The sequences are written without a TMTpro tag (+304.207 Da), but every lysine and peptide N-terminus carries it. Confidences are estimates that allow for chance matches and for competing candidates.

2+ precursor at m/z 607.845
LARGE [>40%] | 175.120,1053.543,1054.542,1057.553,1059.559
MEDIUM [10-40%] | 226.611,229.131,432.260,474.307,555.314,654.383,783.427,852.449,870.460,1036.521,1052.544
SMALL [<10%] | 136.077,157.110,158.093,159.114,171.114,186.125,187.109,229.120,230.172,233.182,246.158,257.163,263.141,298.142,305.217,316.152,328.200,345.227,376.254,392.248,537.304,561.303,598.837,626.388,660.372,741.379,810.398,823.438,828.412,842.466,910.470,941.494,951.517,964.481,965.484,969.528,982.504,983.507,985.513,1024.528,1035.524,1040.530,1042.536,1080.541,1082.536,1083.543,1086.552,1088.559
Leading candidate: SYVESVAR
Assignment confidence: secure, 99%
Chemical formula: C47[13C]7H88N12[15N]2O17
Share of listed intensity explained: 32%
Cleavages seen: 7 of 7
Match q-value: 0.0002
Neutral mass: 1213.675 Da
Stretches of unproven order: none
Peaks accounted for:
ion	m/z
imm(Y)	136.077
y1-H2O	157.110
y1-NH3	158.093
y1	175.120
y2-NH3	229.131
y2	246.158
int. VES-H2O	298.142
intact tag	305.217
int. VES	316.152
y3-NH3	328.200
y3	345.227
b1	392.248
y4	432.260
b2-H2O	537.304
b2	555.314
y5	561.303
prec-H2O++	598.837
a3	626.388
b3	654.383
y6	660.372
b4	783.427
y7	823.438
a5	842.466
b5-H2O	852.449
b5	870.460
b6-H2O	951.517
b6	969.528

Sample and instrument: Derived from Mus musculus. Cleavage enzyme: trypsin. Setup: Orbitrap Exploris 480, HCD.